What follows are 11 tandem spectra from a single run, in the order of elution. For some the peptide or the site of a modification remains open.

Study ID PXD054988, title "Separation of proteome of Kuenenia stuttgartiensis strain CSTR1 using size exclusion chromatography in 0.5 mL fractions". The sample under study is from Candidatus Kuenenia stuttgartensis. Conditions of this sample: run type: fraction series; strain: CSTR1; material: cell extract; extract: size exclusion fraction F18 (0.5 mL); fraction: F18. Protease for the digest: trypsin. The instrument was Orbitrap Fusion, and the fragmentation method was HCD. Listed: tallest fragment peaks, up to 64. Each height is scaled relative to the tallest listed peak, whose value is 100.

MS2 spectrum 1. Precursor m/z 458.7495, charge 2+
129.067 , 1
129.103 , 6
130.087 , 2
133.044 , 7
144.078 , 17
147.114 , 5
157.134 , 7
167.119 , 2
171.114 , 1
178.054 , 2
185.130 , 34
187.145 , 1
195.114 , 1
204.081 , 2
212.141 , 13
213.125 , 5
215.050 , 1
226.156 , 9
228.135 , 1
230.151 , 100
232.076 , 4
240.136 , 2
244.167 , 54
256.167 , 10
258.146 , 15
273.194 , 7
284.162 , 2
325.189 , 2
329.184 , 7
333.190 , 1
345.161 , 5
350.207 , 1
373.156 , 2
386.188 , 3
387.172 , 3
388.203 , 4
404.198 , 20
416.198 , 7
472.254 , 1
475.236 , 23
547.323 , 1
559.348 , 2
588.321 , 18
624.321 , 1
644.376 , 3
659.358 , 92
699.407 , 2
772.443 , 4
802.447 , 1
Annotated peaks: 147.114 (y(1) +K) | 244.167 (y(2) +P) | 404.198 (y(3) +C[+57.0215]) | 475.236 (y(4) +A) | 588.321 (y(5) +I) | 659.358 (y(6) +A) | 772.443 (y(7) +I) | 258.146 (b(2) +[+57.0215]-SI) | 329.184 (b(3) +A) | 129.103 (y(1)-H2O) | 130.087 (y(1)-NH3) | 226.156 (y(2)-H2O) | 386.188 (y(3)-H2O) | 387.172 (y(3)-NH3) | 240.136 (b(2)-H2O) | 230.151 (a(2)) | 157.134 (int IA-CO) | 185.130 (int IA) | 204.081 (int AC[+57.0215]-CO) | 232.076 (int AC[+57.0215]) | 256.167 (int AIA) | 345.161 (int IAC[+57.0215]) | 416.198 (int AIAC[+57.0215]) | 133.044 (imm(C(cam)))
First choice: [+57.0215]-SIAIAC[+57.0215]PK
Assignment confidence: 90%
Other possibilities: none close
Elemental formula: C39H69N11O12S

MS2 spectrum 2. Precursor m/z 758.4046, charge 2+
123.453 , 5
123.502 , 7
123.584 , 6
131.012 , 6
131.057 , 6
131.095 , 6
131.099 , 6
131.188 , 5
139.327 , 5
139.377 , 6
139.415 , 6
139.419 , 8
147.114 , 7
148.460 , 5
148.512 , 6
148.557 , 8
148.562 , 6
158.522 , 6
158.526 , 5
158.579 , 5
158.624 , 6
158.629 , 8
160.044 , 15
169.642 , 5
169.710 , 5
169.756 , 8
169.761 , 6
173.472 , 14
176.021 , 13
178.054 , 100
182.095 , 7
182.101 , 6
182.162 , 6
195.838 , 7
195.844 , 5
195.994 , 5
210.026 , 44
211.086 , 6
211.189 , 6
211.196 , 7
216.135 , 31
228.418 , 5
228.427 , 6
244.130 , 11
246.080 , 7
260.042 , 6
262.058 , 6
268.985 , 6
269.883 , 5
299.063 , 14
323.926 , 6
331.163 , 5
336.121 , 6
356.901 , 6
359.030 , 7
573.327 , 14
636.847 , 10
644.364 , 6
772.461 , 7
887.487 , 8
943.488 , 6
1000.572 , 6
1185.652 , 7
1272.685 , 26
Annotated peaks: 147.114 (y(1) +K) | 573.327 (y(5)) | 644.364 (y(6) +A) | 772.461 (y(7) +K) | 887.487 (y(8) +D) | 1000.572 (y(9) +L) | 1185.652 (y(11) +GQ) | 1272.685 (y(12) +S) | 636.847 (y(12) 2+) | 244.130 (b(2) +[+57.0215]-SV) | 331.163 (b(3) +S) | 943.488 (b(9)) | 216.135 (a(2))
First choice: [+57.0215]-SVSGQLDKAPESIK
Assignment confidence: 65%
Other possibilities: none close

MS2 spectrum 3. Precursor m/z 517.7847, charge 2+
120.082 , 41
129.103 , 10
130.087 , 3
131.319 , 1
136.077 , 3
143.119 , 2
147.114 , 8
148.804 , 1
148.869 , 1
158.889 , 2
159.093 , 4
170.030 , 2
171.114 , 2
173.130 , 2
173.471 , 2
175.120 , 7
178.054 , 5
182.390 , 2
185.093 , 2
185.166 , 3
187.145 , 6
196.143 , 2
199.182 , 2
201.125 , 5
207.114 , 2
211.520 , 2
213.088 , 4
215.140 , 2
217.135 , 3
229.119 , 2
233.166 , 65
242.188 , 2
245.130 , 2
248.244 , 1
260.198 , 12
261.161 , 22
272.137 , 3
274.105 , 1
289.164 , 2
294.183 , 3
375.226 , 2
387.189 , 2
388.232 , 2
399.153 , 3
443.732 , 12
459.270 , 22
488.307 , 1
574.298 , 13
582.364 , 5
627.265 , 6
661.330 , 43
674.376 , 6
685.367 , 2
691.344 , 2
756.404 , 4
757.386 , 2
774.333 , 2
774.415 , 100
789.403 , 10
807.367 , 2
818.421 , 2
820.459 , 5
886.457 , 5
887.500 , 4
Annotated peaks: 175.120 (y(1) +R) | 289.164 (y(2) +N) | 388.232 (y(3) +V) | 459.270 (y(4) +A) | 574.298 (y(5) +D) | 661.330 (y(6) +S) | 774.415 (y(7) +L) | 887.500 (y(8) +I) | 261.161 (b(2) +FI) | 272.137 (y(2)-NH3) | 756.404 (y(7)-H2O) | 757.386 (y(7)-NH3) | 233.166 (a(2)) | 143.119 (int AV-CO) | 171.114 (int AV) | 173.130 (int LS-CO) | 201.125 (int LS) | 274.105 (int SDA) | 387.189 (int LSDA) | 120.082 (imm(F))
First choice: FILSDAVNR
Assignment confidence: 99%
Other possibilities: none close
Elemental formula: C46H75N13O14

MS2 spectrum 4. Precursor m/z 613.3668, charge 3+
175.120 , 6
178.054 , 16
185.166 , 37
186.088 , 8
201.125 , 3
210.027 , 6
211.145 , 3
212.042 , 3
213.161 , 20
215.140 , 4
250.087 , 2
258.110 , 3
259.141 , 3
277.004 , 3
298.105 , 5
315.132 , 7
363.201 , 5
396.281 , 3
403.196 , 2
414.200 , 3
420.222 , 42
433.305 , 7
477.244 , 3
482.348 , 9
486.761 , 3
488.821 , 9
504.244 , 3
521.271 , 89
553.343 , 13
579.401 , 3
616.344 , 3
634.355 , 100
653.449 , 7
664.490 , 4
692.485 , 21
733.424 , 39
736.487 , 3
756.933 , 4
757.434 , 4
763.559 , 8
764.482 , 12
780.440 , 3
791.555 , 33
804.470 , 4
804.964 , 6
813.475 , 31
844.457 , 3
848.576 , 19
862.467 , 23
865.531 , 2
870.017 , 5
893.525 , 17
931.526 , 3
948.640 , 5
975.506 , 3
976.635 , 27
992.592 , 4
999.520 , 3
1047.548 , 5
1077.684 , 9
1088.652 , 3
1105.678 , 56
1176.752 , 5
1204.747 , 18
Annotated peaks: 175.120 (y(1) +R) | 363.201 (y(3) +ST) | 420.222 (y(4) +G) | 521.271 (y(5) +T) | 634.355 (y(6) +I) | 733.424 (y(7) +V) | 862.467 (y(8) +E) | 1047.548 (y(10) +GQ) | 756.933 (y(14) 2+) | 813.475 (y(15) 2+ +I) | 870.017 (y(16) 2+ +I) | 213.161 (b(2) +VI) | 482.348 (b(4) +IR) | 579.401 (b(5) +P) | 692.485 (b(6) +I) | 791.555 (b(7) +V) | 396.281 (b(7) 2+) | 848.576 (b(8) +G) | 976.635 (b(9) +Q) | 488.821 (b(9) 2+) | 1105.678 (b(10) +E) | 553.343 (b(10) 2+) | 1204.747 (b(11) +V) | 259.141 (y(2)-NH3) | 403.196 (y(4)-NH3) | 504.244 (y(5)-NH3) | 616.344 (y(6)-H2O) | 844.457 (y(8)-H2O) | 486.761 (y(9)-H2O 2+) | 804.470 (y(15)-H2O 2+) | 804.964 (y(15)-NH3 2+) | 1088.652 (b(10)-NH3) | 185.166 (a(2)) | 664.490 (a(6)) | 763.559 (a(7)) | 948.640 (a(9)) | 1077.684 (a(10)) | 1176.752 (a(11)) | 186.088 (int GQ) | 211.145 (int PI) | 215.140 (int IT) | 258.110 (int QE) | 315.132 (int GQE) | 414.200 (int VGQE) | 757.434 (y(14) 2+ iso1)
First choice: VIIRPIVGQEVITGSTR
Assignment confidence: 99%
Other possibilities: none close
Elemental formula: C81H144N24O24

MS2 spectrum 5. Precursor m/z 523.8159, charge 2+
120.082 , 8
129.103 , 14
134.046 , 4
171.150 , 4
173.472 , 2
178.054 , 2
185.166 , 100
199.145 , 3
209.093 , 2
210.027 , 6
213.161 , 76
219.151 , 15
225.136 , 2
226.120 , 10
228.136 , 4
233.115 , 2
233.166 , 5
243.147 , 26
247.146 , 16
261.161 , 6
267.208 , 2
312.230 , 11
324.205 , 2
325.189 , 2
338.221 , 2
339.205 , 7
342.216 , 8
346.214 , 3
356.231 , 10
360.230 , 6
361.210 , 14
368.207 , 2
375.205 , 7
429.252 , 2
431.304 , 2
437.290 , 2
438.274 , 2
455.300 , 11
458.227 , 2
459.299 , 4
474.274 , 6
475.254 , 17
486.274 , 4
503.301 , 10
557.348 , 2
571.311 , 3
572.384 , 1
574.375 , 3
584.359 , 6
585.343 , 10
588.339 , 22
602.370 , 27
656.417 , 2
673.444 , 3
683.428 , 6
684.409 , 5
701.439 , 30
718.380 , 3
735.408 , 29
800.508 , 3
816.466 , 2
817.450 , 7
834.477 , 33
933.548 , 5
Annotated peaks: 134.046 (y(1) +D) | 233.115 (y(2) +V) | 361.210 (y(3) +K) | 475.254 (y(4) +N) | 588.339 (y(5) +L) | 735.408 (y(6) +F) | 368.207 (y(6) 2+) | 834.477 (y(7) +V) | 933.548 (y(8) +V) | 213.161 (b(2) +IV) | 312.230 (b(3) +V) | 459.299 (b(4) +F) | 572.384 (b(5) +L) | 458.227 (y(4)-NH3) | 571.311 (y(5)-NH3) | 718.380 (y(6)-NH3) | 816.466 (y(7)-H2O) | 817.450 (y(7)-NH3) | 185.166 (a(2)) | 431.304 (a(4)) | 171.150 (int VV-CO) | 199.145 (int VV) | 219.151 (int VF-CO) | 228.136 (int LN) | 233.166 (int FL-CO) | 243.147 (int NK) | 247.146 (int VF) | 261.161 (int FL) | 342.216 (int NKV) | 346.214 (int VVF) | 356.231 (int LNK) | 360.230 (int VFL) | 375.205 (int FLN) | 455.300 (int LNKV) | 474.274 (int VFLN) | 503.301 (int FLNK) | 120.082 (imm(F))
First choice: IVVFLNKVD
Assignment confidence: 99%
Other possibilities: none close
Elemental formula: C50H83N11O13

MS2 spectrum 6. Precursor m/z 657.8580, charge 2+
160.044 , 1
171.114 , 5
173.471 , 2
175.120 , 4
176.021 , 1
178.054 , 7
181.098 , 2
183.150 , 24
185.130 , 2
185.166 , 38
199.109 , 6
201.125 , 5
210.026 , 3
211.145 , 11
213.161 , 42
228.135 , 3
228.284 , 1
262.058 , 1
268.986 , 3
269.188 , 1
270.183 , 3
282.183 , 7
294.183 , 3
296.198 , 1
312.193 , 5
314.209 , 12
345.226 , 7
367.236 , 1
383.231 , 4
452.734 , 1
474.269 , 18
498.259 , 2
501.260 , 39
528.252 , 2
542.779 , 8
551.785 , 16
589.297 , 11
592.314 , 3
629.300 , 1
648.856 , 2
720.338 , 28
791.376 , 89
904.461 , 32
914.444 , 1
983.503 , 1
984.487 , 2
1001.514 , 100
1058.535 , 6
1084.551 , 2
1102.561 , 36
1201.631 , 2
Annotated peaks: 175.120 (y(1) +R) | 345.226 (y(3) +GL) | 474.269 (y(4) +E) | 589.297 (y(5) +D) | 720.338 (y(6) +M) | 791.376 (y(7) +A) | 904.461 (y(8) +I) | 452.734 (y(8) 2+) | 1001.514 (y(9) +P) | 501.260 (y(9) 2+) | 1102.561 (y(10) +T) | 551.785 (y(10) 2+) | 1201.631 (y(11) +V) | 213.161 (b(2) +LV) | 314.209 (b(3) +T) | 983.503 (y(9)-H2O) | 984.487 (y(9)-NH3) | 1084.551 (y(10)-H2O) | 542.779 (y(10)-H2O 2+) | 592.314 (y(11)-H2O 2+) | 296.198 (b(3)-H2O) | 185.166 (a(2)) | 648.856 (precursor-H2O 2+) | 171.114 (int GL) | 181.098 (int TP-H2O) | 183.150 (int PI-CO) | 185.130 (int IA) | 199.109 (int TP) | 201.125 (int VT) | 211.145 (int PI) | 282.183 (int PIA) | 294.183 (int TPI-H2O) | 312.193 (int TPI) | 383.231 (int TPIA) | 528.252 (int PIAMD)
First choice: LVTPIAMDEGLR
Assignment confidence: 99%
Other possibilities: none close
Elemental formula: C57H99N15O18S

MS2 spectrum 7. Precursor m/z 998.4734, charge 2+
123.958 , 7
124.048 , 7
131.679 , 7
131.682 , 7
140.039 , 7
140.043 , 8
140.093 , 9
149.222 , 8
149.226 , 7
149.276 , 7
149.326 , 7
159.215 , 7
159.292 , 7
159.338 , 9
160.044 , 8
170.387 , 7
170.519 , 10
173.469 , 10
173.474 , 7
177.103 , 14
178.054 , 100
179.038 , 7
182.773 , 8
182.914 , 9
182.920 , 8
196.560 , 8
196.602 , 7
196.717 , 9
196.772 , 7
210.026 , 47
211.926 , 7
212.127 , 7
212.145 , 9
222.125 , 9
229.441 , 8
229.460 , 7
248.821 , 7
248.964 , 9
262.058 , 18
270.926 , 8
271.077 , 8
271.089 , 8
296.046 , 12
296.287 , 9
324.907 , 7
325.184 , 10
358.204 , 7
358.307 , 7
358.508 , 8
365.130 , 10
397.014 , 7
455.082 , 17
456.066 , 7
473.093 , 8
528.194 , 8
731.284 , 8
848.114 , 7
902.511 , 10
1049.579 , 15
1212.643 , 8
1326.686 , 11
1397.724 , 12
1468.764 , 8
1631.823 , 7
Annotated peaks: 902.511 (y(8)) | 1049.579 (y(9) +F) | 1212.643 (y(10) +Y) | 1326.686 (y(11) +N) | 1397.724 (y(12) +A) | 1468.764 (y(13) +A) | 1631.823 (y(14) +Y) | 365.130 (b(2) +[+57.0215]-FC[+57.0215]) | 528.194 (b(3) +Y) | 177.103 (a(1))
First choice: [+57.0215]-FC[+57.0215]YAANYFSNNVTVIR
Assignment confidence: 40%
Other possibilities: none close

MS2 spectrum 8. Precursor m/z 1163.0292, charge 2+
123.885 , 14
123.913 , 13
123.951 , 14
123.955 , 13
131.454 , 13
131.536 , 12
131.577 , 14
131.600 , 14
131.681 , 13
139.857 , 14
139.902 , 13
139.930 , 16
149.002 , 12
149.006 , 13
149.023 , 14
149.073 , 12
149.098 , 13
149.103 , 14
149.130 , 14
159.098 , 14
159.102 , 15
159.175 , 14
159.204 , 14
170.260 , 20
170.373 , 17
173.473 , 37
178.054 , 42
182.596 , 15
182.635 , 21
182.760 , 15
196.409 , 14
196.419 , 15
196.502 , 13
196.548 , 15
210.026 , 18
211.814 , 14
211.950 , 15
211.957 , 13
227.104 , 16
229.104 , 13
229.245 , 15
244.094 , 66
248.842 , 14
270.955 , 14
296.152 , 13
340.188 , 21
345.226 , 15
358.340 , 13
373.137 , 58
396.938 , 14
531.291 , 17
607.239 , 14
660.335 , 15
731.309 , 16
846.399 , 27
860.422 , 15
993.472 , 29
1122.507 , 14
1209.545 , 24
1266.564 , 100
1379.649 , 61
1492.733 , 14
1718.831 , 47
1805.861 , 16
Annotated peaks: 345.226 (y(3) +GLR) | 531.291 (y(5) +GE) | 660.335 (y(6) +E) | 846.399 (y(8) +GE) | 993.472 (y(9) +F) | 1122.507 (y(10) +E) | 1209.545 (y(11) +S) | 1266.564 (y(12) +G) | 1379.649 (y(13) +L) | 1492.733 (y(14) +I) | 1718.831 (y(16) +PE) | 1805.861 (y(17) +S) | 244.094 (b(2) +NE) | 373.137 (b(3) +E) | 607.239 (b(5) +FS) | 227.104 (int PE) | 340.188 (int PEI)
First choice: NEEFSPEILGSEFGEEGEGLR
Assignment confidence: 99%
Other possibilities: none close
Elemental formula: C100H149N25O39

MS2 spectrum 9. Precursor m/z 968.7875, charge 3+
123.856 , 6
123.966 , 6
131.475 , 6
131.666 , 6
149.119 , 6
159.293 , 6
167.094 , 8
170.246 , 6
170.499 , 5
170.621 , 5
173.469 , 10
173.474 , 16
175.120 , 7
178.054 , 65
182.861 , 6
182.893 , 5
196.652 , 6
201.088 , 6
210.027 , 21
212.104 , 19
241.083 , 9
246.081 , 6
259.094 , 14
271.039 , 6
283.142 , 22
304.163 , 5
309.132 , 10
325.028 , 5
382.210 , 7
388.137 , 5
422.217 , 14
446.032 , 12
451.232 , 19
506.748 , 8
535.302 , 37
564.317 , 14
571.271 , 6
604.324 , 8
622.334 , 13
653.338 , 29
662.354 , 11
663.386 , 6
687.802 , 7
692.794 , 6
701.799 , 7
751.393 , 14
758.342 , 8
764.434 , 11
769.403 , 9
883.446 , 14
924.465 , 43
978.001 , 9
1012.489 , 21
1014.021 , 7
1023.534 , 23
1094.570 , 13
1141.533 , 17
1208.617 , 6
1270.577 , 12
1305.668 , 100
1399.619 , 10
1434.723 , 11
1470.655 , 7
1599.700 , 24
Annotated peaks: 175.120 (y(1) +R) | 304.163 (y(2) +E) | 451.232 (y(3) +F) | 564.317 (y(4) +I) | 663.386 (y(5) +V) | 764.434 (y(6) +T) | 924.465 (y(7) +C[+57.0215]) | 1023.534 (y(8) +V) | 1094.570 (y(9) +A) | 1208.617 (y(10) +N) | 1305.668 (y(11) +P) | 653.338 (y(11) 2+) | 1434.723 (y(12) +E) | 309.132 (b(2) +[+57.0215]-HN) | 422.217 (b(3) +L) | 535.302 (b(4) +L) | 622.334 (b(5) +S) | 769.403 (b(6) +F) | 883.446 (b(7) +N) | 1012.489 (b(8) +E) | 506.748 (b(8) 2+) | 1141.533 (b(9) +E) | 571.271 (b(9) 2+) | 1270.577 (b(10) +E) | 1399.619 (b(11) +E) | 1470.655 (b(12) +A) | 1599.700 (b(13) +E) | 604.324 (b(5)-H2O) | 751.393 (b(6)-H2O) | 167.094 (a(1)) | 201.088 (int EA) | 212.104 (int PN) | 241.083 (int EE-H2O) | 259.094 (int EE) | 283.142 (int PNA) | 382.210 (int PNAV) | 388.137 (int EEE)
First choice: [+57.0215]-HNLLSFNEEEEAEPNAVC[+57.0215]TVIFER
Assignment confidence: 50%
Other possibilities: H[+57.0215]NLLSFNEEEEAEPNAVC[+57.0215]TVIFER [25%]
Same sequence; the site is what is uncertain.

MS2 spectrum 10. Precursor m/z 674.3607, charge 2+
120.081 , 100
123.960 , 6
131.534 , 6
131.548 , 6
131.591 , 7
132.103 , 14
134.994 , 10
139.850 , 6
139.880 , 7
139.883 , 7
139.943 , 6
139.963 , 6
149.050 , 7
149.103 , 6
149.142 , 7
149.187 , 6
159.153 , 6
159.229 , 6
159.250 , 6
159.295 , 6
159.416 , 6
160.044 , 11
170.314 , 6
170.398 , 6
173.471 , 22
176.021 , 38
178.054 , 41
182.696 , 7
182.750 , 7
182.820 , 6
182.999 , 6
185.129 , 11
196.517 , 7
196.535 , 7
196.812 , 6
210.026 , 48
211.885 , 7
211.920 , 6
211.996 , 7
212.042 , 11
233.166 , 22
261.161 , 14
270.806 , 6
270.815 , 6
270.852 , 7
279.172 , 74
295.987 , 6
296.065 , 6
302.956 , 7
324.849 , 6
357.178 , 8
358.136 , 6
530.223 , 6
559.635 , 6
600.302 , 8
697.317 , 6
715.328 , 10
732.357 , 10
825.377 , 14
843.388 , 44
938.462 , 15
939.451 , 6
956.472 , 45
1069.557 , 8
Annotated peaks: 132.103 (y(1) +I) | 279.172 (y(2) +F) | 185.129 (b(2) +LA) | 600.302 (b(6)) | 715.328 (b(7) +D) | 843.388 (b(8) +Q) | 956.472 (b(9) +I) | 1069.557 (b(10) +L) | 261.161 (y(2)-H2O) | 697.317 (b(7)-H2O) | 825.377 (b(8)-H2O) | 938.462 (b(9)-H2O) | 939.451 (b(9)-NH3) | 357.178 (int DQI) | 120.081 (imm(F))
First choice: LAETGQDQILFI
Assignment confidence: 99%
Other possibilities: none close
Elemental formula: C61H98N14O20

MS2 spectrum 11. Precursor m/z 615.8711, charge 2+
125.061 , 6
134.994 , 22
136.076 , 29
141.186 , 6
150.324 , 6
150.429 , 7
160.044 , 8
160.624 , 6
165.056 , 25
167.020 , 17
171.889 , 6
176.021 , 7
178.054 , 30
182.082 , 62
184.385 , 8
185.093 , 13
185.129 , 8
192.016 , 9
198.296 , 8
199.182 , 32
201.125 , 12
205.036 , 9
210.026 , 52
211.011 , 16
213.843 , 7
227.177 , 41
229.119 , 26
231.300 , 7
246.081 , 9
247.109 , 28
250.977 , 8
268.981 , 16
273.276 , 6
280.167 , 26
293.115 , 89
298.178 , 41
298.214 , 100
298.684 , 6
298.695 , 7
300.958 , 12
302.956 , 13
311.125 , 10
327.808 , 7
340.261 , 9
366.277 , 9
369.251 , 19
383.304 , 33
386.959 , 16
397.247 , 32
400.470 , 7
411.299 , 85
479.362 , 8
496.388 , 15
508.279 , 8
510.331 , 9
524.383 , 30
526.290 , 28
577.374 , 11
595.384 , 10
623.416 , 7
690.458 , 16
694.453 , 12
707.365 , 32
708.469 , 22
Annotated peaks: 182.082 (y(1) +Y) | 311.125 (y(2) +E) | 707.365 (y(6)) | 227.177 (b(2) +LL) | 298.214 (b(3) +A) | 411.299 (b(4) +L) | 524.383 (b(5) +I) | 708.469 (b(7) +PS) | 293.115 (y(2)-H2O) | 690.458 (b(7)-H2O) | 199.182 (a(2)) | 383.304 (a(4)) | 496.388 (a(5)) | 185.093 (int PS) | 185.129 (int LA) | 201.125 (int SI) | 229.119 (int VE) | 280.167 (int IPS-H2O) | 298.178 (int IPS) | 397.247 (int PSIV) | 526.290 (int PSIVE) | 136.076 (imm(Y))
First choice: LLALIPSIVEY
Assignment confidence: 99%
Other possibilities: none close
Elemental formula: C60H99N11O16